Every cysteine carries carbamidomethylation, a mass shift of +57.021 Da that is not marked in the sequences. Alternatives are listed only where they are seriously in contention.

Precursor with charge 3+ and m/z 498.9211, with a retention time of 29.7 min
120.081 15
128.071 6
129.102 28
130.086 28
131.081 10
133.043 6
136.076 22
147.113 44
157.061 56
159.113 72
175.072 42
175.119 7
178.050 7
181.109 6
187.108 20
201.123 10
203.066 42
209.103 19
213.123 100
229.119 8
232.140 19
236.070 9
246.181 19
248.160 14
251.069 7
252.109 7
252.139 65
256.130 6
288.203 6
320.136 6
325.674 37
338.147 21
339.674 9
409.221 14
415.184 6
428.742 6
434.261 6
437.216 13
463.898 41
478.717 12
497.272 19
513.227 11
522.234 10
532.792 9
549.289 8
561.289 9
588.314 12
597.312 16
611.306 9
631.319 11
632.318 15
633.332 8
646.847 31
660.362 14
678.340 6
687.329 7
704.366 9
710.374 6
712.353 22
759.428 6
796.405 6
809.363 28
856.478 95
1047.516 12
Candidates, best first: {"SDVEAHPVVADEVK": "99%"}
Molecular formula: C64H103N17O24 | Theoretical neutral mass: 1493.7362 Da | Cleavages seen: 11 of 13 | Taxon: Aspergillus oryzae | Precursor neutral mass: 1493.741 Da | Residues whose order the peaks leave open: A10-E12
Fragment matches: 147.113 -> y1 +K | 246.181 -> y2 +V | 561.289 -> y5 +ADE | 660.362 -> y6 +V | 759.428 -> y7 +V | 856.478 -> y8 +P | 428.742 -> y8^2+ | 497.272 -> y9^2+ +H | 532.792 -> y10^2+ +A | 597.312 -> y11^2+ +E | 646.847 -> y12^2+ +V | 704.366 -> y13^2+ +D | 203.066 -> b2 +SD | 129.102 -> y1-18 | 130.086 -> y1-17 | 175.072 -> a2 | 320.136 -> int. EAH-18 | 338.147 -> int. EAH | 415.184 -> int. DVEA | 437.216 -> int. VEAH | 611.306 -> int. PVVADE

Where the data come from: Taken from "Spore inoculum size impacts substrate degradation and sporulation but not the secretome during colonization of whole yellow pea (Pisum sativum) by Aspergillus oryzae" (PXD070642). The study covers Lathyrus oleraceus and Aspergillus oryzae RIB40. Sample details: material: aqueous extract of colonized pea; time: 7 days; medium: whole yellow pea (solid-state fermentation). The enzyme used for digestion was trypsin. Instrument: Orbitrap Exploris 480.